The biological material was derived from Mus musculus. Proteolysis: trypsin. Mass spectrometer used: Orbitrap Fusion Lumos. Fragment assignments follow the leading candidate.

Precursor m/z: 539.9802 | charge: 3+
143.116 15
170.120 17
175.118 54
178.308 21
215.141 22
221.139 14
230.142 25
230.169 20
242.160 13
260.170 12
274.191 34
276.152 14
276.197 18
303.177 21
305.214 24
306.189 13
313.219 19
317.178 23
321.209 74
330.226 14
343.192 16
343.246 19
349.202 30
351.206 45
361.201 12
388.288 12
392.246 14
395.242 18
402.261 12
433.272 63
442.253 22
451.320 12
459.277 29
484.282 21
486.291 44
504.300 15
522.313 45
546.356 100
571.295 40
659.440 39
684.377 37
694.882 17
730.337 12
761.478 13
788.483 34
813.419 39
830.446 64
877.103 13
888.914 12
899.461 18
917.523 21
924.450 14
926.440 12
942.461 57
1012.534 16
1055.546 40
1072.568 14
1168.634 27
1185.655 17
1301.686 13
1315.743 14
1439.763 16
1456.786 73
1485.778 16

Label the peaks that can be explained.
y1: 175.118
y2: 303.177
y3: 459.277
y3++: 230.142
y5++: 351.206
y6: 830.446
y8: 1072.568
y9: 1185.655
b1: 433.272
b2: 546.356
b3: 659.440
b4: 788.483
b5: 917.523
b8: 1315.743
y3-NH3: 442.253
y4-NH3: 571.295
y5-NH3: 684.377
y6-NH3: 813.419
y7-NH3: 942.461
y8-NH3: 1055.546
y9-NH3: 1168.634
tag ion: 305.214

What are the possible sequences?
  [TMTpro]-QLLEELERQR - firm